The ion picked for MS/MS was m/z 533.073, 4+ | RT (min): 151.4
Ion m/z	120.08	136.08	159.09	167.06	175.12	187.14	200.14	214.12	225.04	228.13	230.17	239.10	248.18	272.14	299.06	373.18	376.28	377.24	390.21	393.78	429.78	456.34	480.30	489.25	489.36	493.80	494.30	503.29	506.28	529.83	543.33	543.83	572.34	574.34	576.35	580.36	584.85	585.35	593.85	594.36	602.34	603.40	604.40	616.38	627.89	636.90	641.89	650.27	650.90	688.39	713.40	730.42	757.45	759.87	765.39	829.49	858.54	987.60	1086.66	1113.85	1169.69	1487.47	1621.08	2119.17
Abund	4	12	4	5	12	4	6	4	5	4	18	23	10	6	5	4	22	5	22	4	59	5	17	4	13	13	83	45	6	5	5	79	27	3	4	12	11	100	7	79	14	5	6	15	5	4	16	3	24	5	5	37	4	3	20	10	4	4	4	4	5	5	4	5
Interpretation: (tmt)-K(tmt)GVDEVTIVNILTNR, high
Molecular formula: C88[13C]8H167N23[15N]2O28 | Calculated monoisotopic mass: 2128.2621 Da | From protein: Annexin A2 (ANXA2, P07355) | Residues: 49-63 | Organism: Homo sapiens | Cleavage: one end was not made by the enzyme
Assignments: {"y1": 175.12, "internal NI-CO": 200.14, "internal VN": 214.12, "internal NI": 228.13, "cleaved tag": 230.17, "y2-NH3": 272.14, "y3-NH3": 373.18, "y3": 390.21, "b4 2+": 429.78, "b5 2+": 494.30, "y4": 503.29, "b6 2+": 543.83, "b7-H2O 2+": 585.35, "b7 2+": 594.36, "y5": 616.38, "b8-H2O 2+": 641.89, "b8 2+": 650.90, "y6-NH3": 713.40, "y6": 730.42, "b10 2+": 757.45, "y7": 829.49, "b4": 858.54, "b5": 987.60, "b6": 1086.66, "b7-H2O": 1169.69}

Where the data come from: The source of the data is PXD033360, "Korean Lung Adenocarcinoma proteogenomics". The sample was prepared from Homo sapiens. Recorded for this sample: material: lung tissue; clinical group: never-smoker lung adenocarcinoma without EGFR or ALK alteration; extract: tryptic peptides, high-pH reversed-phase fraction, global proteome; fraction: 12. Protease for the digest: trypsin. How were the spectra acquired? On Q Exactive, using HCD.